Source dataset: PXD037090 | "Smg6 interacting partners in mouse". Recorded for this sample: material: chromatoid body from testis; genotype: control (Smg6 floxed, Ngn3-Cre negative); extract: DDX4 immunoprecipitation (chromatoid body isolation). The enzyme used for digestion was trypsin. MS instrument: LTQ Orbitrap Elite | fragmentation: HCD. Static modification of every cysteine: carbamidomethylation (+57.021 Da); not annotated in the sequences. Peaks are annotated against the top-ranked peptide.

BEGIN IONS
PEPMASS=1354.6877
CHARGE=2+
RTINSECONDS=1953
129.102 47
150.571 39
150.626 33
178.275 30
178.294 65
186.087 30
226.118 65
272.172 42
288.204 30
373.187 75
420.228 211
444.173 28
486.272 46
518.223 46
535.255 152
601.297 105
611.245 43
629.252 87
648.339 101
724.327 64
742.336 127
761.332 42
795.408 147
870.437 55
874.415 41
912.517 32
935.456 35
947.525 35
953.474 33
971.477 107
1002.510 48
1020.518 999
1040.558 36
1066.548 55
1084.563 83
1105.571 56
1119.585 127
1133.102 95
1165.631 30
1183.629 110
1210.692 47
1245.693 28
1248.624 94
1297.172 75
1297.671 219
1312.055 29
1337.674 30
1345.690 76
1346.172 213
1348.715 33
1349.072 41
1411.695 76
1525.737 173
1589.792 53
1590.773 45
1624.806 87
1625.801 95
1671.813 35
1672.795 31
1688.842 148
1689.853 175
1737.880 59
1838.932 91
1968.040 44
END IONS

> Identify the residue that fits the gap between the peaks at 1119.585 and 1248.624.
The gap comes to 129.039. The residue that fits is glutamate (E), residue mass 129.043.

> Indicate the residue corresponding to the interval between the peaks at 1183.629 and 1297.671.
Peak-to-peak difference 114.042; matches asparagine (N), residue mass 114.043.

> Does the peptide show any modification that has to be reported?
The answer is no.

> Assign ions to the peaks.
y1-H2O (129.10), GQ internal (186.09), PQ internal (226.12), PQF internal (373.19), y3 (420.23), b5 (444.17), PQFL internal (486.27), y4-NH3 (518.22), y4 (535.26), PQFLD internal (601.30), b7-H2O (611.25), b7 (629.25), y5 (648.34), b8-H2O (724.33), b8 (742.34), PQFLDC internal (761.33), y6 (795.41), b9 (870.44), b10-H2O (953.47), b10 (971.48), y8-H2O (1002.51), y8 (1020.52), y17(2+) (1040.56), b11-H2O (1066.55), b11 (1084.56), y9 (1119.59), y19(2+) (1133.10), b12-H2O (1165.63), b12 (1183.63), y10 (1248.62), y23(2+) (1297.17), b13 (1297.67), parent-H2O(2+) (1345.69), parent-NH3(2+) (1346.17), y11 (1411.70), y12 (1525.74), b15 (1589.79), y13 (1624.81), y13+i (1625.80), b16-NH3 (1671.81), b16 (1688.84), b16+i (1689.85), y14 (1737.88), y15 (1838.93)

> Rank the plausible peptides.
DGVGDGQLKTLVNYEVPQFLDCLK
ID confidence: 99%